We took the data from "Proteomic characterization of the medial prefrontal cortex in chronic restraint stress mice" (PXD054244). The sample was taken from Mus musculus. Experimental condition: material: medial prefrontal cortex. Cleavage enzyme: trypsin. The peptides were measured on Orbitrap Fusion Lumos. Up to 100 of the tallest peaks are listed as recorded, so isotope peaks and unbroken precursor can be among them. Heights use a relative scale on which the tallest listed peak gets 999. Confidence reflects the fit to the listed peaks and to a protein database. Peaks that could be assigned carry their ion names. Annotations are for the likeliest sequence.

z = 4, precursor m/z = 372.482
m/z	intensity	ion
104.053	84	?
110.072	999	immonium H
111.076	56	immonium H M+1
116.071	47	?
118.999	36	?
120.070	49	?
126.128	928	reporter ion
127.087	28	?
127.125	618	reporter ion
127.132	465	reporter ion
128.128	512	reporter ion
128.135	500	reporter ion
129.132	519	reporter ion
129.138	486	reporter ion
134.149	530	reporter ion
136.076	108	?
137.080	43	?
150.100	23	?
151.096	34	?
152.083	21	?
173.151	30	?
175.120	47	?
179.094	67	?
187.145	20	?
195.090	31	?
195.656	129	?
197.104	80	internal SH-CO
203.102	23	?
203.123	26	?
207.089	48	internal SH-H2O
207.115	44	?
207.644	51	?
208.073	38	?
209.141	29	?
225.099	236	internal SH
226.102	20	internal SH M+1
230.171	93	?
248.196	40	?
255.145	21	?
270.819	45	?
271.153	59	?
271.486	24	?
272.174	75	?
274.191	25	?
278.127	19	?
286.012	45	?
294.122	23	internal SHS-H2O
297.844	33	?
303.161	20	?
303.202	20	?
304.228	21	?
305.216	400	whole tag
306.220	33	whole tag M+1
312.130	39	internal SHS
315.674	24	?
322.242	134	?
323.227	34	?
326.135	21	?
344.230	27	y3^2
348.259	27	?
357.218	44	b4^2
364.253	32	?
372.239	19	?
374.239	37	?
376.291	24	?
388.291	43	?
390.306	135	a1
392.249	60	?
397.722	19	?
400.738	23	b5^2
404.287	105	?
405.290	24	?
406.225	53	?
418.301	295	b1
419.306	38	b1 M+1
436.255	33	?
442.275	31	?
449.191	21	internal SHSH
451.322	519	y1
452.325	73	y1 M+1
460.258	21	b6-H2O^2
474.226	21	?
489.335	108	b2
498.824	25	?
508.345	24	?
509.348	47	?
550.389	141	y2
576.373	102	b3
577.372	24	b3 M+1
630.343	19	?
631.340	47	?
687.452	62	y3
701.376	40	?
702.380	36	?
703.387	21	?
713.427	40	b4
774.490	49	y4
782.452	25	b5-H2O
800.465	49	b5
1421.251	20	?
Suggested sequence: [+304.2071]-IASHSHVK[+304.2071] (prob. 0.99)
Calculated mass: 1485.8913 Da
Matched intensity: 76%
Species: Mus musculus
Neutral mass: 1485.899 Da